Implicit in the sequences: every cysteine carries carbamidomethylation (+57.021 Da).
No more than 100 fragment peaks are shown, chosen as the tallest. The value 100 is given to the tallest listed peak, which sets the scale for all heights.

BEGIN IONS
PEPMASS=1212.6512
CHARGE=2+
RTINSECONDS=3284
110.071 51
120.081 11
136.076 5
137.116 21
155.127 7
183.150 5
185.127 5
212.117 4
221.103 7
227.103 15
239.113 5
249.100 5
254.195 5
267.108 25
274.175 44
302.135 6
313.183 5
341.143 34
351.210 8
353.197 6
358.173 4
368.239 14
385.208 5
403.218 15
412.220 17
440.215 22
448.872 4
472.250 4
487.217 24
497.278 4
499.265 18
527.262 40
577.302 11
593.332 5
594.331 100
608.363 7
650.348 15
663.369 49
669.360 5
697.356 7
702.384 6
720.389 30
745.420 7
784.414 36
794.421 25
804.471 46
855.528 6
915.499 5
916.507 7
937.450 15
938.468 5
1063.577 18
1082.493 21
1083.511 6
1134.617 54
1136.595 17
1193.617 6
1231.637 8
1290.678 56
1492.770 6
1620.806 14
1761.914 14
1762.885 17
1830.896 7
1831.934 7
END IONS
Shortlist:
#1 FLEHK[Label:13C(6)15N(2)]GPVFAPPYEPLPENVK[Label:13C(6)15N(2)] [99%]
Formula: C104[13C]12H170N22[15N]4O30
Share of listed intensity explained: 75%
Source protein: DNA topoisomerase 1 (TOP1, P11387)
Neutral mass: 2423.288 Da
Assigned peaks: {"y5": 594.331, "y11": 1290.678, "b10": 1134.617, "imm. H": 110.071, "b5": 663.369, "y7": 804.471, "HK[Label:13C(6)15N(2)] internal": 274.175, "b4": 527.262, "PEN internal": 341.143, "b6": 720.389, "EH internal": 267.108, "PPYE internal": 487.217, "PENV internal": 440.215, "y1-H2O": 137.116, "a4": 499.265, "b9": 1063.577, "PLPENV internal": 650.348, "EP internal": 227.103, "EHK[Label:13C(6)15N(2)] internal": 403.218, "y3": 368.239, "b14": 1620.806, "y16": 1761.914, "imm. F": 120.081, "y5-NH3": 577.302, "y3-NH3": 351.210, "b8": 916.507, "y1": 155.127, "PPYEPL internal": 697.356, "y10": 1193.617, "b6-H2O": 702.384, "y8-H2O": 915.499, "EH-CO internal": 239.113, "imm. Y": 136.076, "EHK[Label:13C(6)15N(2)]-H2O internal": 385.208, "y2": 254.195, "PPY internal": 358.173, "y4": 497.278}

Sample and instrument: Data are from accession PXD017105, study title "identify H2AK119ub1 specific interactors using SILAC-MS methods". The sample derives from Homo sapiens. Recorded for this sample: strain: HEK293T; material: nuclear extract pull-down; extract: mononucleosome pull-down, in-gel digest; bait: H2AK119ub1 mononucleosome and unmodified H2A mononucleosome mixed. Digestion of the proteins employed trypsin. Acquisition: HCD on Q Exactive.